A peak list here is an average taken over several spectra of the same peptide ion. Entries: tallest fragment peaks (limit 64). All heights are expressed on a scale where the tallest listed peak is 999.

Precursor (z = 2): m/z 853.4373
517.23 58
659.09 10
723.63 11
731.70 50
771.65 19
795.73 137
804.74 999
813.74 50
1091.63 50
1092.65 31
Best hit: RKYS[+79.9663]PTIQTQLYK
Estimated confidence: 85%
Close rivals: something else (prob. 15%)
PTMs: phosphorylation on S4 | Chemical formula: C74H121N20O24P | Backbone bonds with an ion: 1 of 12 | Order not fixed by the main ion series: R1-S4, P5-K13
Annotation: 517.23 is b4-H3PO4, 731.70 is b12-H3PO4²⁺, 804.74 is precursor-H3PO4²⁺, 1091.63 is y9, 1092.65 is y9 M+1

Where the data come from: This one is from Plasmodium falciparum. Fragmentation method: CID. The fragment scans are low resolution (about ±0.5 m/z).